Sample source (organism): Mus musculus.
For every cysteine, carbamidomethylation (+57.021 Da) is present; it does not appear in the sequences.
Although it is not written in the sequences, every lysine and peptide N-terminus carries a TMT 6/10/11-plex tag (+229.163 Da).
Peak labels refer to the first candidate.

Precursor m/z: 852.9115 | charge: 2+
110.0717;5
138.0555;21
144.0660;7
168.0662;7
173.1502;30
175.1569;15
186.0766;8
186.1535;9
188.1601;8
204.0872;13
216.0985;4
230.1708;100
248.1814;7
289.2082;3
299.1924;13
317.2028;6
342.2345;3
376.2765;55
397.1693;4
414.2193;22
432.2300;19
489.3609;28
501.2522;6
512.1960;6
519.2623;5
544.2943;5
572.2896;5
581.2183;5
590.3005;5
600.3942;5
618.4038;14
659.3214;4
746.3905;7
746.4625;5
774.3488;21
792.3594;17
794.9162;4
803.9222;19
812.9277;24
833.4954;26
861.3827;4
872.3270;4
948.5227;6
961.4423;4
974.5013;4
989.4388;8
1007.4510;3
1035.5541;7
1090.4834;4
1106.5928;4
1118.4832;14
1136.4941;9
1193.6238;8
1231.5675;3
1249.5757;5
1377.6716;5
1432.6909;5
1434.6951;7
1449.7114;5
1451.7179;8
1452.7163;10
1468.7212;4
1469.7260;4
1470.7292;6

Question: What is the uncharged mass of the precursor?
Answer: 1703.808 Da, from (m/z − 1.00728) × 2.

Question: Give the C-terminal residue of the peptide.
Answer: Lysine, written K.

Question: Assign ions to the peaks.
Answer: 230.1708 cleaved tag, 376.2765 y1, 489.3609 y2, 833.4954 y5, 414.2193 b2-H3PO4, 774.3488 b6-H3PO4, 803.9222 precursor-H3PO4++, 1118.4832 b9-H3PO4, 618.4038 y3, 989.4388 b8-H3PO4, 1193.6238 y9, 1035.5541 y7, 501.2522 b3-H3PO4, 512.1960 b2, 948.5227 y6, 572.2896 b4-H3PO4, 746.4625 y4, 581.2183 b3-H2O, 600.3942 y3-H2O, 397.1693 b1, 659.3214 b5-H3PO4, 1106.5928 y8, 872.3270 b6, 861.3827 b7-H3PO4, 1231.5675 b10-H3PO4

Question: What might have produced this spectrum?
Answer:
#1 S(ph)DSASDSQEIK (prob. 95%)

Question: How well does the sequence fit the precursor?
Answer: theoretical_mz=852.9083; error=+3.7 ppm.

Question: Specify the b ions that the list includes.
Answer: b1, b2 and b6.

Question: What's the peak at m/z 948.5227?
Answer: That's y6 at m/z 948.5227, in other words the last 6 residues (DSQEIK), charge 1+.